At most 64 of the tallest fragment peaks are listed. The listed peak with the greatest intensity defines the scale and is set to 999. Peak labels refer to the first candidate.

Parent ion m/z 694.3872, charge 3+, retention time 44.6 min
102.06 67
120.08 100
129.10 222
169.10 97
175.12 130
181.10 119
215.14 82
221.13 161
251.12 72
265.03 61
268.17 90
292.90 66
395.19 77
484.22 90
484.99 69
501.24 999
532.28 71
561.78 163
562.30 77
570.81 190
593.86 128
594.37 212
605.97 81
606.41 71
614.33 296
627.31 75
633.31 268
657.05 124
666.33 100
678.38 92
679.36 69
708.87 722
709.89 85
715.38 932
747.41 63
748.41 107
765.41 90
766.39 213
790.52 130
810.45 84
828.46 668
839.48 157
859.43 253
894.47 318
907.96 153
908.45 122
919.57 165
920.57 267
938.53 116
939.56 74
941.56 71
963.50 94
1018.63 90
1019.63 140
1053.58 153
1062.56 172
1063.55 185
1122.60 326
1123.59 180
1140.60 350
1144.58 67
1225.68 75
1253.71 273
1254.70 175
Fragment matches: y1 +R 175.12; y4 +PND 501.24; y4^2 251.12; y5 +I 614.33; y6 +T 715.38; y7 +I 828.46; y8 +I 941.56; b8 839.48; b9 +V 938.53; b10 +D 1053.58; b11 +S 1140.60; b11^2 570.81; b12 +I 1253.71; y4-NH3 484.22; y7-H2O 810.45; b11-H2O 1122.60; b11-NH3 1123.59; b11-NH3^2 562.30; a2 129.10; int. IT 215.14
Leading candidate: GVQALRDVVDSIITIPNDR
Match confidence: 99%
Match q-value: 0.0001; Precursor neutral mass: 2080.140 Da; Residues whose order the peaks leave open: G1-V8, P16-D18

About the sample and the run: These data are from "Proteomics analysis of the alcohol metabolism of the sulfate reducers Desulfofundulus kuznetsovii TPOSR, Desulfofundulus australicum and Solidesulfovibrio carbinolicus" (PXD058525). The sample: material: cells; genotype: wild type; treatment: electron donor: methanol; dose: 20 mM; medium: sulfate basal medium with cobalt and vitamin B12; time: mid-exponential phase. Digestion protease: trypsin. MS instrument: Orbitrap Exploris 480 | fragmentation: HCD.